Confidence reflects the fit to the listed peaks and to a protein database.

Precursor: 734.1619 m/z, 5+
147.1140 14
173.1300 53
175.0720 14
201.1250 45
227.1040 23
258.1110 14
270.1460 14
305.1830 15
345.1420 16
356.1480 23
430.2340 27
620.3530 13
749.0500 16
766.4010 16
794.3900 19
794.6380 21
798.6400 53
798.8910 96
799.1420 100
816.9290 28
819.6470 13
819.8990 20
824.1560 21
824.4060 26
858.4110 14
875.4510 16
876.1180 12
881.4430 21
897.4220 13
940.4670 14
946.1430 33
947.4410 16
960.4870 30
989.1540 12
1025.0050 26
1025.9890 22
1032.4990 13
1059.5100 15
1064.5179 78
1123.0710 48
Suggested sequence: LSSSTPEEPDHNKPVEGTETATRPATNAELMASAK, probability 0.90
Molecular formula: C152H248N44O59S
Cleavages seen: 14 of 34
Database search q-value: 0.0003
Assignments:
y1: 147.11
y3: 305.18
y6: 620.35
y15++: 766.40
y16++: 816.93
y17++: 881.44
y19++: 960.49
y20++: 1025.01
y22++: 1123.07
y22+++: 749.05
y25+++: 875.45
y27+++: 946.14
y28+++: 989.15
y30+++: 1064.52
b2: 201.13
b3-H2O: 270.15
b20-H2O++: 1059.51
a2: 173.13
int SS: 175.07
int PE: 227.10
int PEE: 356.15

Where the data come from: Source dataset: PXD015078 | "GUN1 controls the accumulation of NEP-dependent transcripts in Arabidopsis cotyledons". Organism of origin: Arabidopsis thaliana. Conditions of this sample: strain: Col-0; genotype: wild type; material: seedlings (cotyledons); treatment: lincomycin; time: 6 days after sowing; extract: soluble protein fraction. Enzyme: trypsin. Spectra were acquired on Q Exactive.